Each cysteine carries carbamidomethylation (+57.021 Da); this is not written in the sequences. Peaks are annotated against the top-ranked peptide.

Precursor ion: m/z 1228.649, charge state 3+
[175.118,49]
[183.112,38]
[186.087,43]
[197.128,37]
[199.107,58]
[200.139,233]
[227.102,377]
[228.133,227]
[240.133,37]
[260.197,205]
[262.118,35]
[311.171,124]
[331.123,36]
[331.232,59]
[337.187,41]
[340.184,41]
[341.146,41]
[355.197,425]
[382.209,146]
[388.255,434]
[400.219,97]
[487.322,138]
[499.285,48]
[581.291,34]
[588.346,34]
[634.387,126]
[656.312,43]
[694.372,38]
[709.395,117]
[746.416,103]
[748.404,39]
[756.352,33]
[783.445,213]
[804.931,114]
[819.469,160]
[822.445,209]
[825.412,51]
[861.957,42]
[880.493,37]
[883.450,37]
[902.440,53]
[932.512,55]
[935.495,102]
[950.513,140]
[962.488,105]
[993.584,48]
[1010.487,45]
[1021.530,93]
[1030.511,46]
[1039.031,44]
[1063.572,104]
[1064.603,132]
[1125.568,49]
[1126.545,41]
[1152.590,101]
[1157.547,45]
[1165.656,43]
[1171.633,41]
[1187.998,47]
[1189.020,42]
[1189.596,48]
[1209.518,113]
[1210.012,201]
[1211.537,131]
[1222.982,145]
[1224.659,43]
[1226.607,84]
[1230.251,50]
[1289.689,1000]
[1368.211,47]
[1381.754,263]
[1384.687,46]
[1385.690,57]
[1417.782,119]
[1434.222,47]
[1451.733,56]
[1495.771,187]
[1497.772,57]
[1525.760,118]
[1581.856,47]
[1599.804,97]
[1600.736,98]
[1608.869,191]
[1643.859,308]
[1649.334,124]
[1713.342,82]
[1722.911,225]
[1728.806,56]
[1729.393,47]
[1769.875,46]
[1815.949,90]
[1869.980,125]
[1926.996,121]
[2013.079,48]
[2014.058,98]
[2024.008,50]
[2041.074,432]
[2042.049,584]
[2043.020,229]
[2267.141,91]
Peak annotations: y2 (260.20) | y3 (331.23) | y4 (388.26) | y5 (487.32) | y6 (634.39) | y8 (819.47) | y9 (950.51) | y12 (1289.69) | y13 (1417.78) | y13 2+ (709.40) | y15 (1643.86) | y15 2+ (822.45) | b2 (228.13) | b4 (400.22) | b5 (499.29) | b8 (783.45) | b9 (880.49) | b10 (993.58) | b11 (1064.60) | b12 (1165.66) | b14 (1381.75) | b15 (1495.77) | b15 2+ (748.40) | b16 (1608.87) | b16 2+ (804.93) | b17 (1722.91) | b17 2+ (861.96) | b18 (1869.98) | b18 2+ (935.50) | b19 (1927.00) | b22 (2267.14) | b29 2+ (1525.76) | b3-H2O (311.17) | b4-H2O (382.21) | b20-NH3 (2024.01) | b22-NH3 2+ (1125.57) | b23-NH3 2+ (1189.60) | a2 (200.14) | precursor-NH3 3+ (1222.98) | int(GQ) (186.09) | int(PE-CO) (199.11) | int(PE) (227.10) | int(NF) (262.12) | int(TDN) (331.12) | int(PEK-H2O) (337.19) | int(PEI) (340.18) | int(NPE) (341.15) | int(PEK) (355.20) | int(PEKPE) (581.29) | int(PEKPEI) (694.37)
Ranked matches: {"NLTAVGARPLATTDNLNFGNPEKPEIMGQFVGAIK": "99%"}
Molecular formula: C163H263N45O50S
Protein: Phosphoribosylformylglycinamidine synthase subunit PurL (purL, Q5LS98)
Neutral mass: 3682.925 Da
Residues whose order the peaks leave open: N1-L2, T3-A4, G6-R8, T13-D14, P21-E22, P24-I26, G28-Q29, I34-K35

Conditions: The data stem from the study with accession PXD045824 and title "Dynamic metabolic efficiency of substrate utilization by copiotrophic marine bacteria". The study's record names Alteromonas macleodii and Ruegeria pomeroyi DSS-3. Conditions of this sample: strain: DSS-3; material: cells; medium: acetate. Proteins were subjected to digestion with trypsin. The data come from Orbitrap Fusion.